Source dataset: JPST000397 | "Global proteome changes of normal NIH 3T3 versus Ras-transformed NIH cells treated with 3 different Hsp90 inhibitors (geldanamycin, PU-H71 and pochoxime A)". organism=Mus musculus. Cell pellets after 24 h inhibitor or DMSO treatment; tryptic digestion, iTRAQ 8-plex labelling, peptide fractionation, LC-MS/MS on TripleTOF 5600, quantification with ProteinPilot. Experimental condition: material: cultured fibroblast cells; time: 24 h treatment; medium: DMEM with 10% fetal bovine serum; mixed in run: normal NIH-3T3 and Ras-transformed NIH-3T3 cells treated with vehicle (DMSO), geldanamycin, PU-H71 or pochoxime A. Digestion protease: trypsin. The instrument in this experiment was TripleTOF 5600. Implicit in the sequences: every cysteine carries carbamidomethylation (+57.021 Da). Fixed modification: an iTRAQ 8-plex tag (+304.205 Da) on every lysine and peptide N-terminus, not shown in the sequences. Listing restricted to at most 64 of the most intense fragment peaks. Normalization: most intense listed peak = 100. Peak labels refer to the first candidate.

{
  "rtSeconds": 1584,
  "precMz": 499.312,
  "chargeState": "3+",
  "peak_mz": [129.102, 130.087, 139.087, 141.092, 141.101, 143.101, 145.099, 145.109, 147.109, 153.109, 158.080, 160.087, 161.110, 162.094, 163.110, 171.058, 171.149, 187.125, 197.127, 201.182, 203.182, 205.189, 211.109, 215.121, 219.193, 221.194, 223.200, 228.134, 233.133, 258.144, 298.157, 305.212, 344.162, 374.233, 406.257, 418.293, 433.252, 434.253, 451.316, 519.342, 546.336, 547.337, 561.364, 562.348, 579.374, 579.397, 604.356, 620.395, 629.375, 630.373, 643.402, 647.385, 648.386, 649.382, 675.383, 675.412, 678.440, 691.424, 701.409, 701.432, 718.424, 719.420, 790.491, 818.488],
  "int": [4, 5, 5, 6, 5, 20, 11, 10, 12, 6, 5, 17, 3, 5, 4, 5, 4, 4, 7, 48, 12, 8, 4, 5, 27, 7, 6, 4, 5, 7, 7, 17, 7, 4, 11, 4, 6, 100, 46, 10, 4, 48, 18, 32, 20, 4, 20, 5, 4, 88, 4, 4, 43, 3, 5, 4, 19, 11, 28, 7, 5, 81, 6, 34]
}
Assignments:
ion	m/z
internal-VQ	228.134
intact tag	305.212
a1	406.257
b1	434.253
y1	451.316
a2	519.342
b2	547.337
y2-H2O	561.364
y2-NH3	562.348
y2	579.374
a3	620.395
b3-H2O	630.373
b3	648.386
y3	678.440
a4	691.424
b4-H2O	701.409
b4	719.420
a5	790.491
b5	818.488
Best match: ELTAVVQK (prob. 0.99)
Mods: only the fixed ones
Chemical formula: C53[13C]14H118N16[15N]2O19
Share of listed intensity explained: 63%
Cleavages seen: 7 of 7
From protein: Small ribosomal subunit protein uS3 (Rps3, P62908)
Residues: 68-75